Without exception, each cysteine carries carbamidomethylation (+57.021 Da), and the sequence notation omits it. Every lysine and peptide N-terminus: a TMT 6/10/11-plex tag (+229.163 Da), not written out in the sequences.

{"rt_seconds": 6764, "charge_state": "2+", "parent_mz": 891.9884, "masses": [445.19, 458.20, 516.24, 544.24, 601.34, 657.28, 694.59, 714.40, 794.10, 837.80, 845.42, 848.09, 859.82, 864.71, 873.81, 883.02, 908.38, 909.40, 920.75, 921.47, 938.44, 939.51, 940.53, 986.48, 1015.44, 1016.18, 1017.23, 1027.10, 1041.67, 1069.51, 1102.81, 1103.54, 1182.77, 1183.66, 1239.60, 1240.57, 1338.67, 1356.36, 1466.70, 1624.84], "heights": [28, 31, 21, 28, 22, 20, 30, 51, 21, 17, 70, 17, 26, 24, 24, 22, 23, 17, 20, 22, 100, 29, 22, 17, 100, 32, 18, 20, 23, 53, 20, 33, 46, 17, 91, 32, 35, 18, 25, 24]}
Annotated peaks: b8 (1015.44), y10 (938.44), y13 (1239.60), b6 (845.42), y11 (1069.51), b5 (714.40), y12 (1182.77), y14 (1338.67), y13+i (1240.57), y10+i (939.51), b3 (544.24), b2 (445.19), y15 (1466.70), prec-H2O^2 (883.02), b4 (601.34), y10-NH3 (921.47), a3 (516.24), y12+i (1183.66)
ID: SQVGLMP[Oxidation]GSVGPVGPR
Probability: 75%

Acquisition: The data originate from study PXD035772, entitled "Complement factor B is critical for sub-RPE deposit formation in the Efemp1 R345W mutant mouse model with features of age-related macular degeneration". The origin of the sample is Mus musculus. The protease used was trypsin. Tandem mass spectra were obtained on Orbitrap Fusion Lumos by means of CID fragmentation. The fragment scans are low resolution (about ±0.5 m/z).